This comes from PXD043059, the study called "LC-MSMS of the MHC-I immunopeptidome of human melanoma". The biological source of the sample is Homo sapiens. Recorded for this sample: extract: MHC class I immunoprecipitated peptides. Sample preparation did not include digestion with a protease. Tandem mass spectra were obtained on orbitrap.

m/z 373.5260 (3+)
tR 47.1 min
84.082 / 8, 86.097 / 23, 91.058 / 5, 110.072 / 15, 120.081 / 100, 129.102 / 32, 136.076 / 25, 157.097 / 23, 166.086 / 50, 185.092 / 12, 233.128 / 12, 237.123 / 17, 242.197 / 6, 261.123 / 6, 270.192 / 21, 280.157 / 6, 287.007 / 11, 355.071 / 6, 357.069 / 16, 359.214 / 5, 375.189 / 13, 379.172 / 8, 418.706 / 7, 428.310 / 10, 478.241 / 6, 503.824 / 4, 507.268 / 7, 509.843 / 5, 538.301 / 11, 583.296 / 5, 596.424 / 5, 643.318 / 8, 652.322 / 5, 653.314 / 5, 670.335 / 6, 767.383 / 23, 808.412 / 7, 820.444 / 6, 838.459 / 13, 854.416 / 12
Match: SPYKPGHSVF
Confidence: almost certain, 99%
Mods: none
Molecular formula: C53H75N13O14
Calculated mass: 1117.5556 Da
Precursor mass error: +0.5 ppm
Bonds covered: 5 of 9
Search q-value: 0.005
Protein: Zinc finger protein 703 (ZNF703, Q9H7S9)
Measured neutral mass: 1117.556 Da
Fragment assignments:
84.082 / 8 [imm(K-NH3)], 86.097 / 23 [?], 91.058 / 5 [?], 110.072 / 15 [imm(H)], 120.081 / 100 [imm(F)], 129.102 / 32 [?], 136.076 / 25 [imm(Y)], 157.097 / 23 [a2], 166.086 / 50 [y1], 185.092 / 12 [b2], 233.128 / 12 [internal PY-CO], 237.123 / 17 [?], 242.197 / 6 [?], 261.123 / 6 [internal PY], 270.192 / 21 [?], 280.157 / 6 [?], 287.007 / 11 [?], 355.071 / 6 [?], 357.069 / 16 [?], 359.214 / 5 [?], 375.189 / 13 [b7-H2O^2], 379.172 / 8 [internal PGHS], 418.706 / 7 [b8-H2O^2], 428.310 / 10 [?], 478.241 / 6 [internal PGHSV], 503.824 / 4 [?], 507.268 / 7 [y9-H2O^2], 509.843 / 5 [?], 538.301 / 11 [?], 583.296 / 5 [?], 596.424 / 5 [?], 643.318 / 8 [y6], 652.322 / 5 [?], 653.314 / 5 [?], 670.335 / 6 [?], 767.383 / 23 [b7], 808.412 / 7 [?], 820.444 / 6 [?], 838.459 / 13 [?], 854.416 / 12 [b8]